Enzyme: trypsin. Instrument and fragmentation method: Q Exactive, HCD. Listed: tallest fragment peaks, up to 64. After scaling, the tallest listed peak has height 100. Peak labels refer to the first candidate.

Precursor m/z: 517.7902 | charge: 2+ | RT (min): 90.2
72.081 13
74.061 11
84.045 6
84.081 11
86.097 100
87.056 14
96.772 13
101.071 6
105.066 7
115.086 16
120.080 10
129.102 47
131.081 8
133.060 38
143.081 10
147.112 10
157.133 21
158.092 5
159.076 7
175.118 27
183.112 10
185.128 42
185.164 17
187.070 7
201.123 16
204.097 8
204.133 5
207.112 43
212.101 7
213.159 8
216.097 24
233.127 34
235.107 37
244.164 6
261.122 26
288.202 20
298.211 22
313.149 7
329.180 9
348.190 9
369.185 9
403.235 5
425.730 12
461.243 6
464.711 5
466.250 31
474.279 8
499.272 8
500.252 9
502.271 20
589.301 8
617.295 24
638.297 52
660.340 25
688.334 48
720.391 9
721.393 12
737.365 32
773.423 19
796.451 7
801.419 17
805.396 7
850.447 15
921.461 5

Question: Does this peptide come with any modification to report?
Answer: None to report.

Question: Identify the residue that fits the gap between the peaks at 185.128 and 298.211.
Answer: A gap of 113.083 fits leucine or isoleucine (L/I), residue mass 113.084.

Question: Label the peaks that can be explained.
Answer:
* 72.08 = imm V
* 86.10 = imm L/I
* 157.13 = a(2)
* 158.09 = y(1)-NH3
* 175.12 = y(1)
* 185.13 = b(2)
* 298.21 = b(3)
* 369.19 = y(7)++
* 425.73 = y(8)++
* 461.24 = y(9)++
* 466.25 = y(4)
* 638.30 = y(6)
* 737.37 = y(7)
* 850.45 = y(8)

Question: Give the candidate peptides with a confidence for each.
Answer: LALVGDGPHR
Confidence: very strong, 99%

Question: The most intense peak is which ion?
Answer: m/z 86.097 is due to imm L/I, that is, the immonium ion of leucine or isoleucine.

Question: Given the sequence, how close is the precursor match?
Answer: The expected m/z is 517.7907, making the error -1.0 ppm.